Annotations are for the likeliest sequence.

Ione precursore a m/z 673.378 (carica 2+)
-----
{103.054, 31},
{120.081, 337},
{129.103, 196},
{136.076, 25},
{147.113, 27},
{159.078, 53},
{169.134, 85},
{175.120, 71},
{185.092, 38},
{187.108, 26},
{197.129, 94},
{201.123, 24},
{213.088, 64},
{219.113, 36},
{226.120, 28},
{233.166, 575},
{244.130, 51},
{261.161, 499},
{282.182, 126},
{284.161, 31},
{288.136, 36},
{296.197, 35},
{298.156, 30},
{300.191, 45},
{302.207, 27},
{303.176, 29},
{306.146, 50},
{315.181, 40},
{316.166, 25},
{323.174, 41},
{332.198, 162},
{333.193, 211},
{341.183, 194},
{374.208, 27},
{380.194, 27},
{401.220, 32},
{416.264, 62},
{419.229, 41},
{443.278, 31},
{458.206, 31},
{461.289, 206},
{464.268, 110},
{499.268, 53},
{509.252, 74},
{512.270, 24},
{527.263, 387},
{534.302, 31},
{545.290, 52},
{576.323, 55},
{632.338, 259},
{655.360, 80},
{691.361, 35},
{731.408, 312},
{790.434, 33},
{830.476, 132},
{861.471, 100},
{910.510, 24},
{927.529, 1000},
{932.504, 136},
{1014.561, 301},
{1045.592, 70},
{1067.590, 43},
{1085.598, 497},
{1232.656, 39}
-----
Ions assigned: {"175.120": "y1 +R", "303.176": "y2 +Q", "416.264": "y3 +L", "632.338": "y5 +SE", "731.408": "y6 +V", "830.476": "y7 +V", "927.529": "y8 +P", "464.268": "y8^2", "1014.561": "y9 +S", "1085.598": "y10 +A", "261.161": "b2 +LF", "332.198": "b3 +A", "419.229": "b4 +S", "910.510": "y8-17", "499.268": "y9-17^2", "1067.590": "y10-18", "534.302": "y10-18^2", "401.220": "b4-18", "233.166": "a2", "159.078": "internal AS", "169.134": "internal PV-28", "185.092": "internal SP", "197.129": "internal PV", "219.113": "internal FA", "284.161": "internal SPV", "288.136": "internal FAS-18", "296.197": "internal PVV", "306.146": "internal FAS", "512.270": "internal PVVSE", "120.081": "imm F"}
Likeliest peptide: LFASPVVSELQR
Match probability: 0.99
Modifications: none
Molecular formula: C61H100N16O18
Calculated mass: 1344.7402 Da
Explained intensity: 66%
Measured neutral mass: 1344.741 Da
Residues the ladder does not order: L1-F2, S8-E9
Probable co-eluting peptide: VSLLAAVDEATKK [z=2] - y1 147.113, b2 187.108, b3 300.191, y6 691.361, y7 790.434, y8 861.471, y9 932.504, y10 1045.592

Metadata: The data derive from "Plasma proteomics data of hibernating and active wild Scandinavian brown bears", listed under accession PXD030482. The biological source of the sample is Ursus arctos arctos. EDTA plasma denatured with deoxycholate, reduced, alkylated, 50K MWCO filtration, permeate trypsin digested, StageTip desalted; nanoLC (C18, 60 min gradient) Q Exactive HF, data-dependent top-20 HCD, positive mode. Recorded for this sample: material: blood plasma (EDTA); extract: 50K MWCO filter permeate. For digestion, trypsin was used. Spectra were recorded on Q Exactive HF using HCD fragmentation.